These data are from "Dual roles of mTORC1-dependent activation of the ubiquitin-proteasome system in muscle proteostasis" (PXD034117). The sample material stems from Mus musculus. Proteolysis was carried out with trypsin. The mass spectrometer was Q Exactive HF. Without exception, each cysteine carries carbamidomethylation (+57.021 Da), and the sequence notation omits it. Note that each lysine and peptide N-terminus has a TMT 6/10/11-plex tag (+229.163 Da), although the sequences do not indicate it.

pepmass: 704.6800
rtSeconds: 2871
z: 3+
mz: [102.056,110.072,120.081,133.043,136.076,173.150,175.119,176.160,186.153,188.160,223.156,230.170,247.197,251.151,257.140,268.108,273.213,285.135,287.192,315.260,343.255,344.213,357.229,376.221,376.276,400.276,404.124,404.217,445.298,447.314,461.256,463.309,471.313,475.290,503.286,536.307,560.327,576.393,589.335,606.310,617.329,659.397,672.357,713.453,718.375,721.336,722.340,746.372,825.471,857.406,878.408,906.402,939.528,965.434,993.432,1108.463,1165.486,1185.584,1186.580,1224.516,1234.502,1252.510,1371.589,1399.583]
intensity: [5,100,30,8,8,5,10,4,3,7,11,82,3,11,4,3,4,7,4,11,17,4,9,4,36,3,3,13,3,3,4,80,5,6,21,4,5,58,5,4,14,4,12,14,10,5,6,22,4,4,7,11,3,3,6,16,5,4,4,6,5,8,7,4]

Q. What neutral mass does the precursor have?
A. 2111.018 Da; that is (m/z − 1.00728) times 3.

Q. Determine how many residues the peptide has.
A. 14 residues in total.

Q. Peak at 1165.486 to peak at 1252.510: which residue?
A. The spacing comes out at 87.024. That corresponds to serine (S), residue mass 87.032.

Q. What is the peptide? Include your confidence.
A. LCNECSDGSFHLSK (99%)

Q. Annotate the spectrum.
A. y1 at 376.276, y2 at 463.309, y3 at 576.393, y4 at 713.453, y4(2+) at 357.229, b1 at 343.255, b2 at 503.286, b3 at 617.329, b4 at 746.372, b5 at 906.402, b6 at 993.432, b7 at 1108.463, b8 at 1165.486, b9 at 1252.510, b10 at 1399.583, y2-H2O at 445.298, y2-H2O(2+) at 223.156, b9-H2O at 1234.502, a1 at 315.260, a2 at 475.290, a3 at 589.335, a4 at 718.375, a5 at 878.408, a6 at 965.434, a9 at 1224.516, a10 at 1371.589, int HL at 251.151, int FH-CO at 257.140, int FH at 285.135, int CNE at 404.124, E immonium at 102.056, H immonium at 110.072, F immonium at 120.081, C(cam) immonium at 133.043, tag ion at 230.170